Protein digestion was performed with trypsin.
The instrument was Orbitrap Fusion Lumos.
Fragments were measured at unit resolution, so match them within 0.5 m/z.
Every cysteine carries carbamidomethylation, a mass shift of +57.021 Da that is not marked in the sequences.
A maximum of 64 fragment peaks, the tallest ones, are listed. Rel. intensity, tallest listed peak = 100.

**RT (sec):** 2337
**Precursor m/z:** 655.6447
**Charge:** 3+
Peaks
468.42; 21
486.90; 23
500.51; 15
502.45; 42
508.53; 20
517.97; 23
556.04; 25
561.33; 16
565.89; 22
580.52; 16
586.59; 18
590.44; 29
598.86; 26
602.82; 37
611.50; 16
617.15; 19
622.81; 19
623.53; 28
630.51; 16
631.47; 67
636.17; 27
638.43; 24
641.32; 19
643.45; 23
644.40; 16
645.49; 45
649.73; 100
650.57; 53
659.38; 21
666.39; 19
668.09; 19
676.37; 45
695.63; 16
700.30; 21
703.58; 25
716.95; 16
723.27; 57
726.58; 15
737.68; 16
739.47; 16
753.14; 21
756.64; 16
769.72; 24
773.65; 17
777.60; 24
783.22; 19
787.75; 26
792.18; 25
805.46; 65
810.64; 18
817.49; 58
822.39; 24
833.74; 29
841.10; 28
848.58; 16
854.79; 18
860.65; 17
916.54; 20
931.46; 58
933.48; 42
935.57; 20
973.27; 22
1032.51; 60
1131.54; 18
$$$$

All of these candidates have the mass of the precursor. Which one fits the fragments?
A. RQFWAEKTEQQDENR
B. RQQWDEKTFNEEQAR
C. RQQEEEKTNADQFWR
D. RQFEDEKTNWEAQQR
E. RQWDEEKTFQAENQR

D, i.e. RQFEDEKTNWEAQQR.

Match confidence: 0.99
Peak labels: 502.45: y4, 517.97: b8++, 561.33: b4, 631.47: y5, 645.49: y10++, 649.73: p-H2O+++, 668.09: b10++, 676.37: b5, 805.46: b6, 817.49: y6, 841.10: y13++, 931.46: y7, 933.48: b7, 1032.51: y8